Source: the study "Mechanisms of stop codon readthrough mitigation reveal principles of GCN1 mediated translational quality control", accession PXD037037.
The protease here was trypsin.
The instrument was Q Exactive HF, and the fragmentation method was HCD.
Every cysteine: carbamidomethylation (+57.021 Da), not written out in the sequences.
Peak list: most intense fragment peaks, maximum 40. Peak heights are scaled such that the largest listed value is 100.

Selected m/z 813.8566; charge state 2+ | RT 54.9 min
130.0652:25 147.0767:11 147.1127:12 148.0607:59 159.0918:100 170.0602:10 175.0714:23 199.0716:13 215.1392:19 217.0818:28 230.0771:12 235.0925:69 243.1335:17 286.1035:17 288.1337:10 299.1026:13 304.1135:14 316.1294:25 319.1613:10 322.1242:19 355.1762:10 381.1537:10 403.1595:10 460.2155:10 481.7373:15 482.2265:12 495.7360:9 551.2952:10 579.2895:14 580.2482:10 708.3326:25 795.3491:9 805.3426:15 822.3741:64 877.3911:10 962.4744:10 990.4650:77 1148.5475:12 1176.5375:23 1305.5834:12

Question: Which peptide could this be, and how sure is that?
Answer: IEAQHENPAWESSE
Probability correct: 99%

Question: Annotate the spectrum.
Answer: 147.08: internal SS-CO, 148.06: y1, 159.09: imm. W, 175.07: internal SS, 215.14: a2, 217.08: y2-H2O, 235.09: y2, 243.13: b2, 288.13: internal WE-CO, 304.11: y3-H2O, 316.13: internal WE, 322.12: y3, 355.18: internal PAW, 381.15: internal HEN, 403.16: internal WES, 460.22: b8++, 495.74: b9++, 551.30: a5, 579.29: b5, 708.33: b6, 805.34: y7, 822.37: b7, 962.47: a9, 990.47: b9, 1148.55: a10, 1176.54: b10, 1305.58: b11

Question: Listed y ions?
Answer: y1, y2, y3 and y7.

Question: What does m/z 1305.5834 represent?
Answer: m/z 1305.5834 is b11: the first 11 residues (IEAQHENPAWE), charge 1+.

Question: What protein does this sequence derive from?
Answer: TetraSPanin family (tsp-2, Q95QY8, Caenorhabditis elegans), residues 221 to 234.